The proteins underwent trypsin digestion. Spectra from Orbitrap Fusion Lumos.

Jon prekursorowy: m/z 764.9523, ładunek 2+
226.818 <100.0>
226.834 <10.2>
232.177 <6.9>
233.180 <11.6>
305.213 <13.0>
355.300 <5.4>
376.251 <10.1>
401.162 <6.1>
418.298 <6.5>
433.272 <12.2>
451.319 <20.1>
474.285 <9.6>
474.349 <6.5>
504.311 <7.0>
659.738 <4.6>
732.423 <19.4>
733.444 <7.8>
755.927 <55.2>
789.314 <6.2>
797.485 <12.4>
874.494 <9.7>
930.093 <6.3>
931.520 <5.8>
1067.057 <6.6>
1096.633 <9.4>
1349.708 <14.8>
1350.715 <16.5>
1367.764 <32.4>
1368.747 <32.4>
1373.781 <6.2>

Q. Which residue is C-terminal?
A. Lysine, symbol K.

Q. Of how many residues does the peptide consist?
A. Residue count: 9.

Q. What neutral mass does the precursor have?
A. Evaluating 2 × (m/z − 1.00728) gives 1527.890 Da.

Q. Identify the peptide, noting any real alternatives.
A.
* [TMTpro]-QALDAAGFK[TMTpro] | 0.99

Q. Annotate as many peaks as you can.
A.
305.213 intact tag
433.272 b1
451.319 y1
504.311 b2
732.423 b4
797.485 y5
874.494 b6
931.520 b7
1096.633 y8